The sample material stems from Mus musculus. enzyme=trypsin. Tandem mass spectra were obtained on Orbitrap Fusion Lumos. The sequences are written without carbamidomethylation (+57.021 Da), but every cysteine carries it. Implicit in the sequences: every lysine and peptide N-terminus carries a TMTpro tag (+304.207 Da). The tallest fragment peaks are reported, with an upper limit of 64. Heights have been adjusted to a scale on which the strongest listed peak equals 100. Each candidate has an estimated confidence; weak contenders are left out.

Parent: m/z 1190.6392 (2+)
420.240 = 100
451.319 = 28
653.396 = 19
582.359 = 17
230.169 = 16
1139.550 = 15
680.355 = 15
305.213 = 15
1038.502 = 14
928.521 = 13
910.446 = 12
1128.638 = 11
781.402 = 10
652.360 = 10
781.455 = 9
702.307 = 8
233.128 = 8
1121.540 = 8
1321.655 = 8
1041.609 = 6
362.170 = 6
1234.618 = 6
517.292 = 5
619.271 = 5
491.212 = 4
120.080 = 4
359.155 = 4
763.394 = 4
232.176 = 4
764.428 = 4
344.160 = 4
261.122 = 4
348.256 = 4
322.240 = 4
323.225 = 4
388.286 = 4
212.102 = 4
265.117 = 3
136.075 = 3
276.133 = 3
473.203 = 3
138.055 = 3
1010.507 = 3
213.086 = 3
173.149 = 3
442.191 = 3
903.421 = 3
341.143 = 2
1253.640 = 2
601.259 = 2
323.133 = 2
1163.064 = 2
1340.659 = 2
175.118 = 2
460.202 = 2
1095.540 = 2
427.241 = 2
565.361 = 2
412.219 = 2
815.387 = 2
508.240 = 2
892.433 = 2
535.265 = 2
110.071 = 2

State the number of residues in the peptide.
15 amino acid residues.

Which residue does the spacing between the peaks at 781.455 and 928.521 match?
The peaks are 147.066 apart, matching phenylalanine (F) with residue mass 147.068.

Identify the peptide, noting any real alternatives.
- DPYTEQTISLFQAMK, probability 99%

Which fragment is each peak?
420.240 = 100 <b1>
451.319 = 28 <y1>
653.396 = 19 <y3>
582.359 = 17 <y2>
230.169 = 16 <unknown>
1139.550 = 15 <b7>
680.355 = 15 <b3>
305.213 = 15 <tag ion>
1038.502 = 14 <b6>
928.521 = 13 <y5>
910.446 = 12 <b5>
1128.638 = 11 <y7>
781.402 = 10 <b4>
652.360 = 10 <a3>
781.455 = 9 <y4>
702.307 = 8 <unknown>
233.128 = 8 <PY-CO internal>
1121.540 = 8 <b7-H2O>
1321.655 = 8 <b9-H2O>
1041.609 = 6 <y6>
362.170 = 6 <PYT internal>
1234.618 = 6 <b8-H2O>
517.292 = 5 <b2>
619.271 = 5 <PYTEQ internal>
491.212 = 4 <PYTE internal>
120.080 = 4 <imm F>
359.155 = 4 <TEQ internal>
763.394 = 4 <b4-H2O>
232.176 = 4 <unknown>
764.428 = 4 <y4-NH3>
344.160 = 4 <PYT-H2O internal>
261.122 = 4 <PY internal>
348.256 = 4 <unknown>
322.240 = 4 <unknown>
323.225 = 4 <unknown>
388.286 = 4 <unknown>
212.102 = 4 <unknown>
265.117 = 3 <YT internal>
136.075 = 3 <imm Y>
276.133 = 3 <FQ internal>
473.203 = 3 <unknown>
138.055 = 3 <unknown>
1010.507 = 3 <a6>
213.086 = 3 <unknown>
173.149 = 3 <unknown>
442.191 = 3 <unknown>
903.421 = 3 <unknown>
341.143 = 2 <TEQ-H2O internal>
1253.640 = 2 <unknown>
601.259 = 2 <unknown>
323.133 = 2 <unknown>
1163.064 = 2 <unknown>
1340.659 = 2 <unknown>
175.118 = 2 <unknown>
460.202 = 2 <TEQT internal>
1095.540 = 2 <unknown>
427.241 = 2 <unknown>
565.361 = 2 <unknown>
412.219 = 2 <unknown>
815.387 = 2 <unknown>
508.240 = 2 <unknown>
892.433 = 2 <b5-H2O>
535.265 = 2 <unknown>
110.071 = 2 <unknown>